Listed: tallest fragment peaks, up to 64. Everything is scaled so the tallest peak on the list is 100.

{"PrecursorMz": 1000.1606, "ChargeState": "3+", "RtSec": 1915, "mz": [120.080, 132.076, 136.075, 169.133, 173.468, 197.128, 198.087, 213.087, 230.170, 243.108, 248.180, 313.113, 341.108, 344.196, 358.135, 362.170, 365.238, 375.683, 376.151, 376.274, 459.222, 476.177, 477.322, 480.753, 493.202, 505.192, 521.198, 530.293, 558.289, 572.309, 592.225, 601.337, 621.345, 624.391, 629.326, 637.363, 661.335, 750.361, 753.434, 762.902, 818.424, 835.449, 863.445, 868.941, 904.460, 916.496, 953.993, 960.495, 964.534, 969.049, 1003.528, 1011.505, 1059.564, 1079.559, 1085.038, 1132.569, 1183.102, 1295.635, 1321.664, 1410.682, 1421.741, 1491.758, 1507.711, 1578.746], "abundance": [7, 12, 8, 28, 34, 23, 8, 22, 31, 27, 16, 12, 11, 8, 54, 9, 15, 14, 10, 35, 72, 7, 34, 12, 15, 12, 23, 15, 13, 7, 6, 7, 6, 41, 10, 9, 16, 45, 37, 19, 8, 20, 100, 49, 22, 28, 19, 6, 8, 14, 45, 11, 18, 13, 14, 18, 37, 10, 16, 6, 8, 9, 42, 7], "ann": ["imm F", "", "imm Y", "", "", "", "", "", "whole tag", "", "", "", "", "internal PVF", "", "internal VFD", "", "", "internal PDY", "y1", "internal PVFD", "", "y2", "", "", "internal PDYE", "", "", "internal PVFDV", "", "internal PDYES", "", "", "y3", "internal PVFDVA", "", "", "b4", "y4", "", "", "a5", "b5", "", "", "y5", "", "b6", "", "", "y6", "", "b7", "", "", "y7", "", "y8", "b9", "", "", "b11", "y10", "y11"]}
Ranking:
  [+229.1629]-GQD[+57.0215]YLPVFDVAPDYESYEFTK[+229.1629] [70%]

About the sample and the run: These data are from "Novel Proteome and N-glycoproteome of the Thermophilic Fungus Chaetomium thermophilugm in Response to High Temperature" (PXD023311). Sample from Thermochaetoides thermophila. Peptides were generated by digestion with trypsin. Precursors were fragmented using HCD; instrument: Q Exactive Plus.